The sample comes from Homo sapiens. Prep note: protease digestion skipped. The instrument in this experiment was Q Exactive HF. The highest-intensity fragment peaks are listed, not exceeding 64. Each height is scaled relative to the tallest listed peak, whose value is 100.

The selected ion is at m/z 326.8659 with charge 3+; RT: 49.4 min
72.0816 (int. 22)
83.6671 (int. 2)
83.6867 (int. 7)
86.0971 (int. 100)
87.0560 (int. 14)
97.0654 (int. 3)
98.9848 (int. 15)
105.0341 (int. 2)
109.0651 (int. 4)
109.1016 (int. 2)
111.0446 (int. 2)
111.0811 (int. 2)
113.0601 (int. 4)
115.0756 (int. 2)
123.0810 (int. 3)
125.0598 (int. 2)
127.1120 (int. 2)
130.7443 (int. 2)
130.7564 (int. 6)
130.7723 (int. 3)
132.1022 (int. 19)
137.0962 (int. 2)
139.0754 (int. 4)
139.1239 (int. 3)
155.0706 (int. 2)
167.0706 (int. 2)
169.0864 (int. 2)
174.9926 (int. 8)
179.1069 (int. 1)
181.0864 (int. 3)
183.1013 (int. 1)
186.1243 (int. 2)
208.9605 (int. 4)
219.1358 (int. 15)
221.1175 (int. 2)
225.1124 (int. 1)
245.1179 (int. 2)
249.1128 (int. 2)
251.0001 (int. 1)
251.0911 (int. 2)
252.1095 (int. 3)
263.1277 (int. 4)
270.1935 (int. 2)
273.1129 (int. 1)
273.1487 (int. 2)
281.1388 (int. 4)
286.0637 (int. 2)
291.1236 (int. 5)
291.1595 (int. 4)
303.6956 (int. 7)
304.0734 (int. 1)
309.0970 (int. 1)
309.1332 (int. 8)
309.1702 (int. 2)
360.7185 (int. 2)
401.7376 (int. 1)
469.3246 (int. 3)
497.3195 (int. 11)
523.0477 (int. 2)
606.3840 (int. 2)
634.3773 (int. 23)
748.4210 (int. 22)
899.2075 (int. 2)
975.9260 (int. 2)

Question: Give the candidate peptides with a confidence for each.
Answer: IRNLHNVL
Chance of being right: 98%

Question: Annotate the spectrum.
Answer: 86.0971 (immonium L/I), 634.3773 (b5), 72.0816 (immonium V), 748.4210 (b6), 132.1022 (y1), 87.0560 (immonium N), 497.3195 (b4), 469.3246 (a4), 252.1095 (HN internal), 606.3840 (a5), 270.1935 (b2)

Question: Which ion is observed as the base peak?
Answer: You are looking at immonium L/I at m/z 86.0971, which corresponds to the immonium ion of leucine or isoleucine.